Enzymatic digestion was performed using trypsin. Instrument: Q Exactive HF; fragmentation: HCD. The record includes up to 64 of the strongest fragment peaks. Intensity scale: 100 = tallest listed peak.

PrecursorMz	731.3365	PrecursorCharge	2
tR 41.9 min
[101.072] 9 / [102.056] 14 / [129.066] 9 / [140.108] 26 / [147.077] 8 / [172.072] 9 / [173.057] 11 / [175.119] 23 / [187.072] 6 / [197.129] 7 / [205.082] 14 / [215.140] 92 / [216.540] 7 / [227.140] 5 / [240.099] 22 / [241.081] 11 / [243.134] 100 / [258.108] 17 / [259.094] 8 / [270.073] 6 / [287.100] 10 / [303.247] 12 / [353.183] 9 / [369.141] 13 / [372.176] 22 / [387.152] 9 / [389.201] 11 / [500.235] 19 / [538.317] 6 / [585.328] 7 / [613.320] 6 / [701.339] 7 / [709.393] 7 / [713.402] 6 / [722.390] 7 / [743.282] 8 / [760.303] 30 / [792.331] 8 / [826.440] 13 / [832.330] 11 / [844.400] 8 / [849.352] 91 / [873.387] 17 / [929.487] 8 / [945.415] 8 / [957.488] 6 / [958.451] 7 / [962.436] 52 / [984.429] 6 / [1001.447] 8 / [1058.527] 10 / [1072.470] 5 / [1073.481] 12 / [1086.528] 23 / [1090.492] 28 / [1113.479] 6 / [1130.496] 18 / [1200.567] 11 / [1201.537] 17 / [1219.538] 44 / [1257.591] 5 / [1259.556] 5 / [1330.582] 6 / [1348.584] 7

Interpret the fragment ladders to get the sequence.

A precursor at m/z 731.3365 with charge 2+ means a neutral mass of 1460.658 Da.

Take water plus a proton (19.018) as the start and read the y series from the C-terminus:
y ion 205.082: +186.064 = a gap (could be W, or A + D, or E + G, in either order)
y ion 792.331: +587.249 = a stretch that the mass alone does not identify
y ion 849.352: +57.021 = G
y ion 962.436: +113.084 = L/I
y ion 1090.492: +128.056 = Q
y ion 1219.538: +129.046 = E
y ion 1348.584: +129.046 = E
Spacing between the final y ion and MH+: 113.08 = L/I

b series | from N-terminus | start H+ (1.007):
b2 243.134: +242.127 = a gap (could be E + L/I, or K + N, in either order)
b3 372.176: +129.042 = E
b4 500.235: +128.059 = Q
b5 613.320: +113.085 = L/I
b7 826.440: +213.120 = a gap (could be G + R, or N + V, in either order)
b8 957.488: +131.048 = M
b9 1086.528: +129.040 = E
b10 1200.567: +114.039 = N
b11 1257.591: +57.024 = G
Spacing between the final b ion and MH+ minus water: 186.06 = a gap (could be W, or A + D, or E + G, in either order)

Between the cleavages of b 826.440 and y 792.331, by the precursor mass: 156.10 = R

Together the steps give LEEQLGRMENG<gap 186.064>, with each open stretch written as its mass. Mass does not tell L from I, so L stands for either.

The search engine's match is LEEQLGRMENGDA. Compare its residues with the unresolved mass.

- DA: calculated 186.064, observed 186.064
The peptide's calculated mass is 1460.657 Da.

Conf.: 99%
Annotation:
* 101.072 = imm(Q)
* 102.056 = imm(E)
* 172.072 = NG internal
* 173.057 = GD internal
* 187.072 = y2-H2O+
* 205.082 = y2+
* 215.140 = a2+
* 240.099 = EQ-H2O internal
* 241.081 = EE-H2O internal
* 243.134 = b2+
* 258.108 = EQ internal
* 259.094 = EE internal
* 287.100 = NGD internal
* 369.141 = EEQ-H2O internal
* 372.176 = b3+
* 387.152 = EEQ internal
* 500.235 = b4+
* 585.328 = a5+
* 613.320 = b5+
* 792.331 = y7+
* 826.440 = b7+
* 832.330 = y8-NH3+
* 849.352 = y8+
* 929.487 = a8+
* 945.415 = y9-NH3+
* 957.488 = b8+
* 962.436 = y9+
* 1058.527 = a9+
* 1086.528 = b9+
* 1090.492 = y10+
* 1200.567 = b10+
* 1201.537 = y11-H2O+
* 1219.538 = y11+
* 1257.591 = b11+
* 1330.582 = y12-H2O+
* 1348.584 = y12+